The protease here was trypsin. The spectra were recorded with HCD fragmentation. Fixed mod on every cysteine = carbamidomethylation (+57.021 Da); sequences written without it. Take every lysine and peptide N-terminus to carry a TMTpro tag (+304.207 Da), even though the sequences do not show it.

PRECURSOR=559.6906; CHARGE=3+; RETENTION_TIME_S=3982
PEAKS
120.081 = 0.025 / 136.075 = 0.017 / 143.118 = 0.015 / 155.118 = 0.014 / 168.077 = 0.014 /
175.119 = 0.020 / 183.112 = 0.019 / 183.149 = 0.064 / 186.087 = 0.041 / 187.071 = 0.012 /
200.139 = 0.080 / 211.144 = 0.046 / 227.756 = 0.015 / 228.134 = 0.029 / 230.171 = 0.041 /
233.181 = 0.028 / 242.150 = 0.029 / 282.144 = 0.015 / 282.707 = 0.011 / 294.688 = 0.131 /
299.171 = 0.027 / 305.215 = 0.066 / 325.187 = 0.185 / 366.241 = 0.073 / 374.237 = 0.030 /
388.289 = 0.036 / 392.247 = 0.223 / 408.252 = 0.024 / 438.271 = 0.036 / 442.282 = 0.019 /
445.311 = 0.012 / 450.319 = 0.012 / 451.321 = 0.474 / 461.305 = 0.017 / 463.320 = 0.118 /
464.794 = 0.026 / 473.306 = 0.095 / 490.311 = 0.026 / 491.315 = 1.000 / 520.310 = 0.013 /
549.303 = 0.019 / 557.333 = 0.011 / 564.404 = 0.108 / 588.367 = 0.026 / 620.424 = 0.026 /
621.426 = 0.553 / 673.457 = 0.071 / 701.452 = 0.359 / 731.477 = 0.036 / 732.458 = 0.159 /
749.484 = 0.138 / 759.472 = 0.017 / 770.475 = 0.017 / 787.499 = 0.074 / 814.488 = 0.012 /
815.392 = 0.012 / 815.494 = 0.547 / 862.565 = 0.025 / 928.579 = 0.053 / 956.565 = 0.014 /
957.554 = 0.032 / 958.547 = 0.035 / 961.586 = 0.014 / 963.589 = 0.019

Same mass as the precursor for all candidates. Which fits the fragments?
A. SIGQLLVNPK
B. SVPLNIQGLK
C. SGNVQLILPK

B, namely SVPLNIQGLK. Matches among the b and y ions: 2 for A, 12 for B and 2 for C.

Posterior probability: 0.99
Assigned peaks: 183.15: int PL-CO, 186.09: int QG, 200.14: int LN-CO, 211.14: int PL, 228.13: int LN, 242.15: int IQ, 282.71: y2^2+, 299.17: int IQG, 305.22: cleaved tag, 325.19: int PLN, 392.25: b1, 438.27: int PLNI, 451.32: y1, 463.32: a2, 473.31: b2-H2O, 491.32: b2, 564.40: y2, 588.37: b3, 621.43: y3, 673.46: a4, 701.45: b4, 731.48: y4-H2O, 732.46: y4-NH3, 749.48: y4, 787.50: a5, 815.49: b5, 862.57: y5, 928.58: b6